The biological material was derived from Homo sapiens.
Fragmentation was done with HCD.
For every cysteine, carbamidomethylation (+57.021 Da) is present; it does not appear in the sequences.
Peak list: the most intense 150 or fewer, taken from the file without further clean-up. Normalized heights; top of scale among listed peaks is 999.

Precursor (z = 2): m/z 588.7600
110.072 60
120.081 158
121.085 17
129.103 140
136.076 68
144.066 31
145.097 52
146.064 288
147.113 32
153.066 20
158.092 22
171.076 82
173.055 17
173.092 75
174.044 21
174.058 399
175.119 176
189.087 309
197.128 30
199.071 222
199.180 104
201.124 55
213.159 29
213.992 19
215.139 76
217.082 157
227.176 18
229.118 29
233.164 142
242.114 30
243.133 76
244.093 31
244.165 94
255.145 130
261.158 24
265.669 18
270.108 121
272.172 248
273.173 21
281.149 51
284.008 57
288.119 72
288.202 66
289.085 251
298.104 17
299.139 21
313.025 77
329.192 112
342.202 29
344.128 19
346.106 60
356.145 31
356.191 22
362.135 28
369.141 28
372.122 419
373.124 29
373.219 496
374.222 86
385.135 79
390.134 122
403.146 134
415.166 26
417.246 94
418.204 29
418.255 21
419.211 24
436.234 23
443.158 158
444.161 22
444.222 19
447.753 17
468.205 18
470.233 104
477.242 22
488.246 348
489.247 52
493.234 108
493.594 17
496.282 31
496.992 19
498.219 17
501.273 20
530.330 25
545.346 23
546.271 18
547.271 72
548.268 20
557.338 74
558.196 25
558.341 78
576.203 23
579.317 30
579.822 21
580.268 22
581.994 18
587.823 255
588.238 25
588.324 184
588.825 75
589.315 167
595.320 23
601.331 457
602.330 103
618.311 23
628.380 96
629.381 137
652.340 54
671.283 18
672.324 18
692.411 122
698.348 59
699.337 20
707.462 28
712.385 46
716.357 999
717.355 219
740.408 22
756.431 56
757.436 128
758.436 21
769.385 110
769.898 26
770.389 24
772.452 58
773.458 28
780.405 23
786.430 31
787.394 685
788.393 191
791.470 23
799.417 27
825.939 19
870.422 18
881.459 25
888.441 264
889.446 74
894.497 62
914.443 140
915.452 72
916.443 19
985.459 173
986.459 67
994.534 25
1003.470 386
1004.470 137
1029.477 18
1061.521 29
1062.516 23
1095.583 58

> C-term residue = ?
R, that is, arginine.

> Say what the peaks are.
y1: 175.119
y2: 272.172
y3: 373.219
y4: 488.246
y5: 601.331
y6: 716.357
y7: 787.394
y8: 888.441
y9: 1003.470
b1: 174.058
b2: 289.085
b3: 390.134
y1-NH3: 158.092
y2-NH3: 255.145
y3-NH3: 356.191
y4-H2O: 470.233
y6-H2O: 698.348
y6-NH3: 699.337
y7-H2O: 769.385
y9-H2O: 985.459
y9-H2O++: 493.234
b3-H2O: 372.122
b4-H2O: 443.158
a1: 146.064
a3: 362.135
internal-TA-CO: 145.097
internal-TA: 173.092
internal-DT-CO: 189.087
internal-DT-H2O: 199.071
internal-DL-CO: 201.124
internal-DT: 217.082
internal-DL: 229.118
internal-DTA-H2O: 270.108
internal-DTA: 288.119
internal-DTAD: 403.146
y2 iso1: 273.173
b3-H2O iso1: 373.124
y3 iso1: 374.222
b4-H2O iso1: 444.161
y4 iso1: 489.247
y5 iso1: 602.330
y6 iso1: 717.355
y7-H2O iso1: 770.389
y7 iso1: 788.393
y8 iso1: 889.446
y9-H2O iso1: 986.459
y9 iso1: 1004.470

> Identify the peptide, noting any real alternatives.
[Acetyl]-MDTADLDTPR
Confidence: 0.90
Alternatives: none found